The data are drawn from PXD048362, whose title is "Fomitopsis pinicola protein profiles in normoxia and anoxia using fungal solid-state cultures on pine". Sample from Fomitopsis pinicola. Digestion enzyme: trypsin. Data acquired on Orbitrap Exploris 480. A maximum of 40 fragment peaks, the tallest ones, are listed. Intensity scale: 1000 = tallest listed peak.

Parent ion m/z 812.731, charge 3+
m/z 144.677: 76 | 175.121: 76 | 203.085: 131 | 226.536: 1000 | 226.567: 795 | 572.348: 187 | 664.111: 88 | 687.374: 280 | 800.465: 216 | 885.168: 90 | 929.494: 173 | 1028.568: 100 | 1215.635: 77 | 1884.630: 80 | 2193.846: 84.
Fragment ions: 175.121 -> y1; 572.348 -> y5; 687.374 -> y6; 800.465 -> y7; 929.494 -> y8; 1028.568 -> y9; 203.085 -> b2
Proposed sequence: AMMPFSIVGSEEEVEIDGQLVR
How sure: 0.90
Other contenders: none found
Elemental formula: C105H170N26O36S2
Share of listed intensity explained: 34%
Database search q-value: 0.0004
Order not shown by the fragments: A1-M2, M3-E13, G18-V21